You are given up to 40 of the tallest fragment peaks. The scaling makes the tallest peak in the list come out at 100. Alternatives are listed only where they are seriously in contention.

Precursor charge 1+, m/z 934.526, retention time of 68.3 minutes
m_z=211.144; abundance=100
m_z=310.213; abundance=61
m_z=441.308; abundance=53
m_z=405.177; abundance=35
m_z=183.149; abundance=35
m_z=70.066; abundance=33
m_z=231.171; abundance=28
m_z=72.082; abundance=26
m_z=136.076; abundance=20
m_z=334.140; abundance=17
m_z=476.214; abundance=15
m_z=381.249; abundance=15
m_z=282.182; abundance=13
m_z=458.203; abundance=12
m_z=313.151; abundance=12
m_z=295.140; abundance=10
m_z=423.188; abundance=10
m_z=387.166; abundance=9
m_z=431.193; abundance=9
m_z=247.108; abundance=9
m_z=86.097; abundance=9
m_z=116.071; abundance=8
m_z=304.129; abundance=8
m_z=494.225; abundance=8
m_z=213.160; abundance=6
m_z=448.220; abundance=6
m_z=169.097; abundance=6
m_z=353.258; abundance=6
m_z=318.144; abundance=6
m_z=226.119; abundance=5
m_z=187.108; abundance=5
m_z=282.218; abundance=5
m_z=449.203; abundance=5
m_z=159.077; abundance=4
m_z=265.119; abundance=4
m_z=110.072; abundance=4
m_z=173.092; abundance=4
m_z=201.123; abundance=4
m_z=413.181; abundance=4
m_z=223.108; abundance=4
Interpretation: ASYTAPLVL
Reliability: very strong
PTMs: none; Backbone bonds with an ion: 4 of 8; Order not shown by the fragments: A1-S2, Y3-T4, P6-L7, V8-L9
Annotation:
m_z=211.144; abundance=100; annotation=?
m_z=310.213; abundance=61; annotation=int PLV
m_z=441.308; abundance=53; annotation=y4+
m_z=405.177; abundance=35; annotation=b4-H2O+
m_z=183.149; abundance=35; annotation=?
m_z=70.066; abundance=33; annotation=immonium P
m_z=231.171; abundance=28; annotation=y2+
m_z=72.082; abundance=26; annotation=immonium V
m_z=136.076; abundance=20; annotation=immonium Y
m_z=334.140; abundance=17; annotation=?
m_z=476.214; abundance=15; annotation=b5-H2O+
m_z=381.249; abundance=15; annotation=int APLV
m_z=282.182; abundance=13; annotation=int APL
m_z=458.203; abundance=12; annotation=?
m_z=313.151; abundance=12; annotation=?
m_z=295.140; abundance=10; annotation=?
m_z=423.188; abundance=10; annotation=b4+
m_z=387.166; abundance=9; annotation=?
m_z=431.193; abundance=9; annotation=?
m_z=247.108; abundance=9; annotation=?
m_z=86.097; abundance=9; annotation=immonium L/I
m_z=116.071; abundance=8; annotation=?
m_z=304.129; abundance=8; annotation=?
m_z=494.225; abundance=8; annotation=b5+
m_z=213.160; abundance=6; annotation=y2-H2O+
m_z=448.220; abundance=6; annotation=?
m_z=169.097; abundance=6; annotation=?
m_z=353.258; abundance=6; annotation=?
m_z=318.144; abundance=6; annotation=?
m_z=226.119; abundance=5; annotation=?
m_z=187.108; abundance=5; annotation=?
m_z=282.218; abundance=5; annotation=?
m_z=449.203; abundance=5; annotation=?
m_z=159.077; abundance=4; annotation=b2+
m_z=265.119; abundance=4; annotation=?
m_z=110.072; abundance=4; annotation=?
m_z=173.092; abundance=4; annotation=?
m_z=201.123; abundance=4; annotation=?
m_z=413.181; abundance=4; annotation=?
m_z=223.108; abundance=4; annotation=?

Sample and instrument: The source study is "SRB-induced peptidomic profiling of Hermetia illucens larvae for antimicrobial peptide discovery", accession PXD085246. Origin (species): Hermetia illucens. Recorded for this sample: material: whole larvae; time: fifth-instar larvae, 24 h after challenge; treatment: untreated control; extract: 8 M urea lysate, ultrafiltration filtrate (peptides). A protease was not used on the sample before the peptides were measured. Measured on Q Exactive HF-X (HCD).